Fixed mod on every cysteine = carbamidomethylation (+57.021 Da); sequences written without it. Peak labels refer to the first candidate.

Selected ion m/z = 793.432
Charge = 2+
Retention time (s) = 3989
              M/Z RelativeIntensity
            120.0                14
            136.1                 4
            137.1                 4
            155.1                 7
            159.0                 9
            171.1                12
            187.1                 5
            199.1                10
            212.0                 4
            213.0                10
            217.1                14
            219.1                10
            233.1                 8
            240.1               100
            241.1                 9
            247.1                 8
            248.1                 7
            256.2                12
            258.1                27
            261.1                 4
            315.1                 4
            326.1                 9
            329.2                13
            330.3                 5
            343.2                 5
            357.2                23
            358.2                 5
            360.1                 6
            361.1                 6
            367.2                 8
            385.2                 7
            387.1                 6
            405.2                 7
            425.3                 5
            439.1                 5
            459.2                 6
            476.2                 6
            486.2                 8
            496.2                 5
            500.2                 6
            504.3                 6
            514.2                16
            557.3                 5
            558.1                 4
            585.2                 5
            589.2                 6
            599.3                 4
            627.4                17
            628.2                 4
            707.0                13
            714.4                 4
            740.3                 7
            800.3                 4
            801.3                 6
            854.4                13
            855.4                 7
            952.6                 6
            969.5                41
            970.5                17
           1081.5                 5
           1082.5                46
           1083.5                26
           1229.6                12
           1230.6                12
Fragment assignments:
mz,ion
155.1,y1
256.2,y2
385.2,y3
514.2,y4
627.4,y5
740.3,y6
854.4,y7
969.5,y8
1082.5,y9
1229.6,y10
159.0,b2
258.1,b3
357.2,b4
504.3,b5
367.2,y3-H2O
496.2,y4-H2O
240.1,b3-H2O
486.2,b5-H2O
599.3,b6-H2O
329.2,a4
476.2,a5
120.0,imm(F)
358.2,b4 iso1
628.2,y5 iso1
855.4,y7 iso1
970.5,y8 iso1
1083.5,y9 iso1
Suggested sequence: GTVVFLDNILEETK(+8) (confident, 99%)
Elemental formula: C65[13C]6H116N14[15N]2O24
Monoisotopic mass: 1584.8490 Da
Cleavages seen: 12 of 13
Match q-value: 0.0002
Source protein: Arginine--tRNA ligase, cytoplasmic (YDR341C, Q05506)
Protein's organism: Saccharomyces cerevisiae
Measured neutral mass: 1584.849 Da
Residues the ladder does not order: G1-T2

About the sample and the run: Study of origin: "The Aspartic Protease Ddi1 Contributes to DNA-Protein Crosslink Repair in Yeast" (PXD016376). Sampled organism(s): Saccharomyces cerevisiae. Experimental condition: material: chromatin fraction. Protein digestion was performed with trypsin. MS2 spectra: HCD, acquired on Orbitrap Fusion. Fragment m/z values are accurate only to about 0.5.